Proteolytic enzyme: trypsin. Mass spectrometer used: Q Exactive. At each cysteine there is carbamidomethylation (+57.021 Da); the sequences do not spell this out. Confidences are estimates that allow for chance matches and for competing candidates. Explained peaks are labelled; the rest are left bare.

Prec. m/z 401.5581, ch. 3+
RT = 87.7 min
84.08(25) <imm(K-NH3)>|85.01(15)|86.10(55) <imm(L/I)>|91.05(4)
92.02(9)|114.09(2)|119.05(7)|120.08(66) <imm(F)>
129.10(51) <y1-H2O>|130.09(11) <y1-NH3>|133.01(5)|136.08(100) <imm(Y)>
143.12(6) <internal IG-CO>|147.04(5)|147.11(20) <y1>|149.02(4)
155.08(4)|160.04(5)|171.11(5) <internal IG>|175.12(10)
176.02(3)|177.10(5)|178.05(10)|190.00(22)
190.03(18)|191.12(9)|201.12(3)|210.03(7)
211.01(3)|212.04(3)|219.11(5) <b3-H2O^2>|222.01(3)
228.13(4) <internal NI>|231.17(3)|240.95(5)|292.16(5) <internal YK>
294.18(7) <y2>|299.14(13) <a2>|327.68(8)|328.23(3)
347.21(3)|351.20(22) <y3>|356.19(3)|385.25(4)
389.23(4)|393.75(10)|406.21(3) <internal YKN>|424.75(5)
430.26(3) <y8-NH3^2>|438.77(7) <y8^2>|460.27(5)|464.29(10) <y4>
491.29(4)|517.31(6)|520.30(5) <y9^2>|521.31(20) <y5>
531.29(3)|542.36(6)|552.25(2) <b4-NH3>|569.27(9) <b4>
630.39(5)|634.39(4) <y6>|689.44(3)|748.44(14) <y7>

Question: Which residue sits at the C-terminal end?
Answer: K, lysine.

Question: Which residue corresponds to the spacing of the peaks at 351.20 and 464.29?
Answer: The distance between the peaks is 113.09, which fits the residue mass of leucine or isoleucine (L/I), 113.08.

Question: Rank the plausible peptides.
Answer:
1. YYKNIGLGFK (prob. 99%)